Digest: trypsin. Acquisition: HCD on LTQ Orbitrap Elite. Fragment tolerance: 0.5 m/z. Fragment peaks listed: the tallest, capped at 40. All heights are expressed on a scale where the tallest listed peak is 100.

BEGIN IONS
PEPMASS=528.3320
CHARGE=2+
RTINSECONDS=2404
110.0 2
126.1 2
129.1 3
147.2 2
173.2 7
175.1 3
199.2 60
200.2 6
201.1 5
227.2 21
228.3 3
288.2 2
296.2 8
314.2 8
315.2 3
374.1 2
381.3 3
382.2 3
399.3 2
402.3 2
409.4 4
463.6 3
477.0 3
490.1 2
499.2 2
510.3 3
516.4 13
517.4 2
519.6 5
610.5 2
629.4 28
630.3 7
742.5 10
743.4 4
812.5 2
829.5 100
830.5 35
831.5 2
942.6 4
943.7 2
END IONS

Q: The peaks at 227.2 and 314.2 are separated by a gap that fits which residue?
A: The difference is 87.0, which corresponds to serine (S), residue mass 87.0.

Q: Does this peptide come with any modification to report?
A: The answer is no.

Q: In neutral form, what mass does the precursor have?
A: The expression (m/z − 1.00728) × 2 evaluates to 1054.649 Da.

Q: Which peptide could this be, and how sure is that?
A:
1. LISIINNLR [99%]

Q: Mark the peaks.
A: y1 175.1; a2 199.2; b2 227.2; y2 288.2; b3-18 296.2; b3 314.2; a4 399.3; y3 402.3; b4-18 409.4; y4 516.4; y4 iso1 517.4; y5 629.4; y5 iso1 630.3; y6 742.5; y6 iso1 743.4; y7-17 812.5; y7 829.5; y7 iso1 830.5; y8 942.6; y8 iso1 943.7